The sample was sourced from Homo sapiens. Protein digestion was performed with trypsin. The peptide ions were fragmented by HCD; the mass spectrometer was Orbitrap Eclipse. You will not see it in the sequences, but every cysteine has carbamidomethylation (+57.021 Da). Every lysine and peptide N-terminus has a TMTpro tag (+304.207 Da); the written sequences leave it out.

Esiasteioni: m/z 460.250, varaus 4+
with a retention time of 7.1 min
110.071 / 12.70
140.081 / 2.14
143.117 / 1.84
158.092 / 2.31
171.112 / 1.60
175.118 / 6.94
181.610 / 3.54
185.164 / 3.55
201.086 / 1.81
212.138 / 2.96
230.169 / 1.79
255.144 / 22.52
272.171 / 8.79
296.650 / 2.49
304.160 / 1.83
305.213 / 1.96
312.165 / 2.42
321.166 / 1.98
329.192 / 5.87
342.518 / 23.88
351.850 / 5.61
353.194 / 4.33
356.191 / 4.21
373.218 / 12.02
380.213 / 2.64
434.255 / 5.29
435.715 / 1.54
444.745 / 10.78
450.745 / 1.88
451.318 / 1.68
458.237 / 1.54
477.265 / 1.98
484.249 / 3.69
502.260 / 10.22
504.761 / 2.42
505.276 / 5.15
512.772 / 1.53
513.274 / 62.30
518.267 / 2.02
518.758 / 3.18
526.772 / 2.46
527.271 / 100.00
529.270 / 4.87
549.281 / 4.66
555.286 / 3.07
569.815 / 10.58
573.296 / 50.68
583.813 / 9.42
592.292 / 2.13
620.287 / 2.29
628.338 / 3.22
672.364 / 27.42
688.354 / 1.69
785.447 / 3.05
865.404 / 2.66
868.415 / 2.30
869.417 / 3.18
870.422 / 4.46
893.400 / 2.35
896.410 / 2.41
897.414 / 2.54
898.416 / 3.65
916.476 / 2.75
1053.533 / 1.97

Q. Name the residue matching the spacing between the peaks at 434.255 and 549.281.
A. The peaks are 115.026 apart, matching aspartate (D) with residue mass 115.027.

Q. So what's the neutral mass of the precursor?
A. 1836.971 Da, calculated as (m/z − 1.00728) × 4.

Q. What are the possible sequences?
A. EDRPGGHIVAETPR (confidence 0.99)

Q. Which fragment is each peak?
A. 110.071 immonium H, 143.117 internal VA-CO, 158.092 y1-NH3, 171.112 internal VA, 175.118 y1, 201.086 internal AE, 255.144 y2-NH3, 272.171 y2, 305.213 cleaved tag, 351.850 b7(3+), 353.194 b3(2+), 356.191 y3-NH3, 373.218 y3, 434.255 b1, 484.249 y4-H2O, 502.260 y4, 518.267 b7-H2O(2+), 518.758 b7-NH3(2+), 527.271 b7(2+), 549.281 b2, 573.296 y5, 583.813 b8(2+), 672.364 y6, 688.354 b3-NH3, 785.447 y7, 916.476 b6, 1053.533 b7

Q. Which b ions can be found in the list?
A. b1, b2, b3, b6, b7 and b8.